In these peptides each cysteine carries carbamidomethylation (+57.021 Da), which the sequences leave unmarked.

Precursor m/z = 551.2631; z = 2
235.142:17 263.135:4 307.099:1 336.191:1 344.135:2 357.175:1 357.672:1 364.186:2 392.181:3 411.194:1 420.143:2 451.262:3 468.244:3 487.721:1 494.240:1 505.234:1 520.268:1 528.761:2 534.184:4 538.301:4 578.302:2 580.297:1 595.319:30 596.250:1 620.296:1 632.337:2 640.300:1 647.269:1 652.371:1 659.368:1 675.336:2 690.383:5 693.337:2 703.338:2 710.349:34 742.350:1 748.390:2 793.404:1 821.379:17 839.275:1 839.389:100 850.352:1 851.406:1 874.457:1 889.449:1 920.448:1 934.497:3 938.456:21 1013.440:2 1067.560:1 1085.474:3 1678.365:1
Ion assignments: 451.262 -> y3 +YLR; 538.301 -> y4 +S; 595.319 -> y5 +G; 710.349 -> y6 +D; 839.389 -> y7 +E; 938.456 -> y8 +V; 263.135 -> b2 +YV; 392.181 -> b3 +E; 578.302 -> y5-NH3; 821.379 -> y7-H2O; 411.194 -> y7-H2O²⁺; 920.448 -> y8-H2O; 235.142 -> a2; 364.186 -> a3
Best hit: YVEDGSYLR, almost certain, 99%
PTMs: none | Calculated mass: 1100.5138 Da | Precursor error: -2.0 ppm | Explained intensity: 79% | Bonds covered: 6 of 8 | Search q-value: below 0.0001 | Measured neutral mass: 1100.512 Da | Order not fixed by the main ion series: Y7-R9

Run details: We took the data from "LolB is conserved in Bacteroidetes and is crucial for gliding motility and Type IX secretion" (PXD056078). This one is from Flavobacterium johnsoniae. Outer membrane fractions of Flavobacterium johnsoniae wild type and lolA1 or lolB1 deletion strains grown in rich CYE medium were compared by label-free proteomics. The aim was to see which outer membrane proteins and lipoproteins, especially gliding and Type IX secretion components, depend on LolA1 and LolB1. The protein sample was treated with trypsin for digestion. Tandem mass spectra were obtained on timsTOF Pro.